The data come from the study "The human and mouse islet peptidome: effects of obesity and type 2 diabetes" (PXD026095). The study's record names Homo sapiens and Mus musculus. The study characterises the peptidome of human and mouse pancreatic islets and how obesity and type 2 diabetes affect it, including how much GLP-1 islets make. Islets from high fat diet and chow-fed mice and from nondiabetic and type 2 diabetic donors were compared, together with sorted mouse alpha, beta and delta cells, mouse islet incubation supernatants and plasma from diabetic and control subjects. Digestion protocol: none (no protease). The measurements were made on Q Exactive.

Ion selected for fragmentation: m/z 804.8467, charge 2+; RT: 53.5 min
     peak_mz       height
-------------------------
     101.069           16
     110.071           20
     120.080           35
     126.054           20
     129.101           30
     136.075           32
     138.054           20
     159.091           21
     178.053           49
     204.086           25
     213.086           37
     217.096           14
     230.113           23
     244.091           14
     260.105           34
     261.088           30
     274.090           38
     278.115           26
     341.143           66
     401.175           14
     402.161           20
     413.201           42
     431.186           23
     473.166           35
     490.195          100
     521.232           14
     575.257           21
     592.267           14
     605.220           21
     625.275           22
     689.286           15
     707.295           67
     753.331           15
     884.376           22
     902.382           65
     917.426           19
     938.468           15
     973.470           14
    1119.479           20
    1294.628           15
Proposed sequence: FSASQADPLSDPDQM
P(correct): 0.99
Explained intensity: 65%; Bonds covered: 7 of 14; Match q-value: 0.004; Measured neutral mass: 1607.679 Da
Peak identities: y2 +QM (278.115), y4 +PD (490.195), y5 +D (605.220), y8 +PLS (902.382), b5 (521.232), b6 +A (592.267), b7 +D (707.295), b9 +PL (917.426), b11 +SD (1119.479), y2-H2O (260.105), y2-NH3 (261.088), y4-NH3 (473.166), y8-H2O (884.376), b2-H2O (217.096), b7-H2O (689.286), DP internal (213.086), DQ internal (244.091), PDQ internal (341.143), SQAD internal (402.161), DPLS internal (413.201), PLSDPD internal (625.275), Imm-Q (101.069), Imm-F (120.080)